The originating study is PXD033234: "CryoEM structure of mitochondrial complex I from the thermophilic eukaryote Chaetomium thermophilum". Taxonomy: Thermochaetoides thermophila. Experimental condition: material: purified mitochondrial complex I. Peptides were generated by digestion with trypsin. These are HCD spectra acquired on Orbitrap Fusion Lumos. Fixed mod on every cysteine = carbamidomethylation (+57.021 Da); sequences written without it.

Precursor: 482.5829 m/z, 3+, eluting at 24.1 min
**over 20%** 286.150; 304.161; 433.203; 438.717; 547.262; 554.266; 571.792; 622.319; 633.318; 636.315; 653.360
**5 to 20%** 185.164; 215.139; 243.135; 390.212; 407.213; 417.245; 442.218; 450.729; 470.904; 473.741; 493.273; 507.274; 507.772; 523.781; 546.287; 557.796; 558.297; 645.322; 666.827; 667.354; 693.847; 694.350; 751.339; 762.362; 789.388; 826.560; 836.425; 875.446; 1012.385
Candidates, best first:
1) RREELESIEER (confidence 99%)
Modifications: none
Formula: C58H100N20O23
Error: -0.1 ppm
Backbone bonds with an ion: 8 of 10
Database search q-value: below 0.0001
Protein match: GRIP domain-containing protein (CTHT_0011310, G0S0U9)
Protein positions: 969-979
Species: Chaetomium thermophilum
Observed mass: 1444.727 Da
Order not shown by the fragments: R2-E4
Explained peaks: 571.792 b(9)(2+); 304.161 y(2); 636.315 b(10)(2+); 633.318 y(5); 286.150 b(4)(2+); 433.203 y(3); 554.266 b(4)-NH3; 762.362 y(6); 450.729 b(7)(2+); 667.354 b(5)-NH3; 407.213 b(6)(2+); 875.446 y(7); 645.322 y(10)(2+); 507.772 b(8)(2+) M+1; 507.274 b(8)(2+); 215.139 int(EL-CO); 546.287 y(4); 442.218 b(7)-NH3(2+); 243.135 int(EL)